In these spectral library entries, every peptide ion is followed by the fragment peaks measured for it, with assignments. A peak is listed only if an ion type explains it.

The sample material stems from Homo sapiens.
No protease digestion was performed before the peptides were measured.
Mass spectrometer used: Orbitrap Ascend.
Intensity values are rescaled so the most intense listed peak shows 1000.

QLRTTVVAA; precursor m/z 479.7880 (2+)
* 161.092 (rel. int. 206) (y2)
* 600.348 (rel. int. 103) (b5)
* 671.421 (rel. int. 177) (a6)
* 681.404 (rel. int. 125) (b6-18)
* 682.391 (rel. int. 92) (b6-17)
* 699.415 (rel. int. 941) (b6)
* 770.491 (rel. int. 286) (a7)
* 780.473 (rel. int. 177) (b7-18)
* 781.462 (rel. int. 98) (b7-17)
* 798.484 (rel. int. 1000) (b7)
* 851.511 (rel. int. 93) (b8-18)
* 869.524 (rel. int. 111) (b8)
Probability: 99%

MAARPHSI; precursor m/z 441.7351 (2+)
* 110.071 (rel. int. 1000) (H immonium)
* 175.090 (rel. int. 87) (a2)
* 219.134 (rel. int. 99) (y2)
* 430.224 (rel. int. 80) (b4)
* 636.339 (rel. int. 301) (a6)
* 664.336 (rel. int. 395) (b6)
* 680.387 (rel. int. 274) (y6)
* 751.367 (rel. int. 204) (b7)
* 751.424 (rel. int. 443) (y7)
Probability: 99%